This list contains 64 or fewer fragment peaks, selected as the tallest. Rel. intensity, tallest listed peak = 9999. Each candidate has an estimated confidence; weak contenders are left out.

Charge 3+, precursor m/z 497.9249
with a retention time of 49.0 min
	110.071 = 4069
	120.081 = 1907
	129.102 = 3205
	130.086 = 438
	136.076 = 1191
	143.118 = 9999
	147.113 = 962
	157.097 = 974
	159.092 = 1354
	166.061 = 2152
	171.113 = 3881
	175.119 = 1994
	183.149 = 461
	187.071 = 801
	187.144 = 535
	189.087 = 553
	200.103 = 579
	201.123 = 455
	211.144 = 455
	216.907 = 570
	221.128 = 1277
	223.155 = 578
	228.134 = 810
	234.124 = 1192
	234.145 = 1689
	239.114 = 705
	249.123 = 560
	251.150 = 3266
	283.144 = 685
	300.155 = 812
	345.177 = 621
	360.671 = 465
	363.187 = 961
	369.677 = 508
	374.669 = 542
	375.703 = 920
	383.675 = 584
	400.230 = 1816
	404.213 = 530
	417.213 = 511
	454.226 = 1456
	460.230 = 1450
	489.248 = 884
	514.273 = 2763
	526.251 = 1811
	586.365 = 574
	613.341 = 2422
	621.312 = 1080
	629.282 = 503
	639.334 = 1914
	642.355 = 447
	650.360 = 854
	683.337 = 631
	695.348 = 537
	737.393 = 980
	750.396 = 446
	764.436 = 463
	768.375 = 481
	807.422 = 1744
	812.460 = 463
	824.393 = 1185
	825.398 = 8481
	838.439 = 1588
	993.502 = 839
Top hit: IHTFWGHVNPQR - very high, 99%
Mods: none | Elemental formula: C69H98N22O16 | Precursor mass error: -0.2 ppm | Matched intensity: 30% | Protein match: Uncharacterized protein (A0A0F7SMS5) | Protein positions: 163-174 | Taxon: Phaffia rhodozyma | Precursor neutral mass: 1490.753 Da
Annotated peaks: 110.071 [imm. H], 120.081 [imm. F], 159.092 [imm. W], 175.119 [y1], 223.155 [a2], 251.150 [b2], 375.703 [y6^2], 400.230 [y3], 404.213 [y7^2], 460.230 [y11^3], 514.273 [y4], 613.341 [y5], 621.312 [y10^2], 750.396 [y6], 807.422 [y7], 993.502 [y8]

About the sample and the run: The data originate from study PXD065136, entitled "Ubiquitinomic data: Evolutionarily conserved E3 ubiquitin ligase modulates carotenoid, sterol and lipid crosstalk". Sample organism: Phaffia rhodozyma. The sample: strain: CBS 6938; genotype: wild type; material: cells; time: 12 h culture; extract: K-ε-GG ubiquitin remnant peptide enrichment. The digestion used trypsin. These are HCD spectra acquired on Q Exactive HF-X.